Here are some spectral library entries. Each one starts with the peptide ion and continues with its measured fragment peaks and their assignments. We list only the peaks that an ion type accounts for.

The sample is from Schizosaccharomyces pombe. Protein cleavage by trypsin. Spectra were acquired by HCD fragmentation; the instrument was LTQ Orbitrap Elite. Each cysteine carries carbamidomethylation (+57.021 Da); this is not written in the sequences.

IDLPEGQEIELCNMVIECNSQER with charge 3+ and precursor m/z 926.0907
* 133.042 -> 0.075 (imm(C(cam)))
* 175.119 -> 0.052 (y1)
* 229.117 -> 0.137 (b2)
* 275.080 -> 0.074 (int(CN))
* 304.160 -> 0.100 (y2)
* 342.201 -> 0.189 (b3)
* 397.165 -> 0.096 (y6^2+)
* 432.218 -> 0.049 (y3)
* 461.686 -> 0.081 (y7^2+)
* 518.222 -> 0.125 (y8^2+)
* 568.293 -> 0.110 (b5)
* 633.289 -> 0.209 (y5)
* 654.304 -> 0.055 (int(PEGQEI))
* 753.371 -> 0.173 (b7)
* 761.309 -> 0.079 (y12-H2O^2+)
* 776.295 -> 0.049 (y6-NH3)
* 793.322 -> 0.340 (y6)
* 882.409 -> 0.122 (b8)
* 904.350 -> 0.099 (y7-H2O)
* 922.365 -> 0.988 (y7)
* 995.486 -> 0.177 (b9)
* 1018.417 -> 0.106 (y8-NH3)
* 1035.452 -> 1.000 (y8)
* 1124.551 -> 0.193 (b10)
* 1134.524 -> 0.419 (y9)
* 1218.013 -> 0.152 (y20^2+)
* 1237.604 -> 0.127 (b11)
* 1274.552 -> 0.072 (y21^2+)
* 1379.593 -> 0.091 (y11)
* 1511.684 -> 0.174 (b13)
* 1539.605 -> 0.057 (y12)
Estimated confidence: near certain, 99%